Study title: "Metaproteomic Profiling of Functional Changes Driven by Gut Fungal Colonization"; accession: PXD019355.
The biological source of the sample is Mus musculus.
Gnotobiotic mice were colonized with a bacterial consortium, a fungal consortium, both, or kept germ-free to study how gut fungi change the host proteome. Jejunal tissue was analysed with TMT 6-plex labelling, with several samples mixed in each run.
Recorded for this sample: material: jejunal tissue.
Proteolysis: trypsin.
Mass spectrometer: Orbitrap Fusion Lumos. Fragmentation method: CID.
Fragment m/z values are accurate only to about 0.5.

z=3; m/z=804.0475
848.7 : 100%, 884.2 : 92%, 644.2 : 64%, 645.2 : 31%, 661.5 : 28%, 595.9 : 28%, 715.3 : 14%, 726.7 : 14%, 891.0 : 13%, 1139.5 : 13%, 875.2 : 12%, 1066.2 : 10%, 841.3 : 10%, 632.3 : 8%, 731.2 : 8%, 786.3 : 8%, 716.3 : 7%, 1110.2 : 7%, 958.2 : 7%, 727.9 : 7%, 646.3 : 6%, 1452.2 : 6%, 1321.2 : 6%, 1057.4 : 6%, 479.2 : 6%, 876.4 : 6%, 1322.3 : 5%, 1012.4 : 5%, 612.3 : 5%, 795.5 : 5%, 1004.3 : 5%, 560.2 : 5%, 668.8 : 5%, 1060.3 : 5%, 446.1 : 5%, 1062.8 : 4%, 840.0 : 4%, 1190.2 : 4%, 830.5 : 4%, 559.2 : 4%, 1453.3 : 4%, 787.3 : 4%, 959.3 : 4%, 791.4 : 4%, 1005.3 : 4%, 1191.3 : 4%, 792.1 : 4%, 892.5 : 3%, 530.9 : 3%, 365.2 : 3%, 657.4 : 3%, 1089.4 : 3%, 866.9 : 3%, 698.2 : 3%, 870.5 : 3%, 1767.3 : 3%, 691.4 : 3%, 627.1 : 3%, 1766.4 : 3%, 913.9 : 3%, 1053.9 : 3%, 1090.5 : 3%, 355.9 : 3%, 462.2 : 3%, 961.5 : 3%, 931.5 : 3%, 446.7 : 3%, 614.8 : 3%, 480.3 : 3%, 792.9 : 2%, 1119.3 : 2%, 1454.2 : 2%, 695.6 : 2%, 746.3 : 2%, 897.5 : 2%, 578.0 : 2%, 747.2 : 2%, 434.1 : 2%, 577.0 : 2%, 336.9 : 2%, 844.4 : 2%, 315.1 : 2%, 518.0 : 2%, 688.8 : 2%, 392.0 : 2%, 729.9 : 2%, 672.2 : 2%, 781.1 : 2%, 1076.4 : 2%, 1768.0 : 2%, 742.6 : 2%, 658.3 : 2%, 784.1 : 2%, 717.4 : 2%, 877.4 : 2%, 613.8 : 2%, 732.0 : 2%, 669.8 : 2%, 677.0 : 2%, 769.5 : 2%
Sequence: [TMT6plex]-NPTDAYLDAMMNEAPGPINF
Posterior probability: 0.90
PTMs: a TMT 6/10/11-plex tag on the N-terminus; Calculated monoisotopic mass: 2409.1184 Da; Source protein: Myosin regulatory light chain 12B (Myl12b, Q3THE2); Position in protein: 64-83; Species: Mus musculus; Measured neutral mass: 2409.121 Da; Cleavage: one end was not made by the enzyme; Order not shown by the fragments: N1-A5, N12-E13, P15-I18, N19-F20
Fragment annotation: 595.9 = b9++, 644.2 = y6, 645.2 = y6 isotope, 661.5 = b10++, 715.3 = y7, 716.3 = y7 isotope, 726.7 = b11++, 727.9 = b5, 848.7 = b13++, 875.2 = b14-NH3++ or b14-H2O++, 884.2 = b14++, 891.0 = b6, 958.2 = y9, 959.3 = y9 isotope, 1004.3 = b7, 1005.3 = b7 isotope, 1066.2 = b18++, 1119.3 = b8, 1190.2 = b9, 1191.3 = b9 isotope, 1321.2 = b10, 1322.3 = b10 isotope, 1452.2 = b11, 1453.3 = b11 isotope, 1766.4 = b14, 1767.3 = b14 isotope